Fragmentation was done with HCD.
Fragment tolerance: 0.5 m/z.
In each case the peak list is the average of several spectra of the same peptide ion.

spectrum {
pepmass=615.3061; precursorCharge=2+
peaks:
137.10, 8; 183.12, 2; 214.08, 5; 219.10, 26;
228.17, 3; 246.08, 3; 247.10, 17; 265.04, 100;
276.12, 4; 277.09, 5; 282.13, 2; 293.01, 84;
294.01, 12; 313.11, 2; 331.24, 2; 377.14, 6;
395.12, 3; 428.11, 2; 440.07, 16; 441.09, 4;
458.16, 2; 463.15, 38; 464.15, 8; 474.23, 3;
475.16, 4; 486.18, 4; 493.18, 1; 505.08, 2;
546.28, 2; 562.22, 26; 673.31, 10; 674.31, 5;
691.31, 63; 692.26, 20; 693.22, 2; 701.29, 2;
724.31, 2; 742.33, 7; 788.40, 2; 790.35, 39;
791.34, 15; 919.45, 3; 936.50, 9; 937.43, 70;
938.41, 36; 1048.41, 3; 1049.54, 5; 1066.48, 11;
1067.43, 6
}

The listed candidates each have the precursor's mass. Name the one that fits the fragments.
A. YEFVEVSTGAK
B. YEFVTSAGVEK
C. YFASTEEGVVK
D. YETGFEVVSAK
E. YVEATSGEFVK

A, namely YEFVEVSTGAK. Match counts for b and y ions: 9 for A, 7 for B, 3 for C, 3 for D and 3 for E.

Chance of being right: 0.99
Annotated peaks: {"a2": 265.04, "b2": 293.01, "y9": 937.43, "y7": 691.31, "y8": 790.35, "y5": 463.15, "y9 isotope": 938.41, "y6": 562.22, "y7 isotope": 692.26, "b3": 440.07, "y8 isotope": 791.34, "y10": 1066.48, "y7-H2O": 673.31, "y5 isotope": 464.15, "y10 isotope": 1067.43, "y10-NH3": 1049.54, "b3 isotope": 441.09, "y10-H2O": 1048.41, "y9-H2O": 919.45}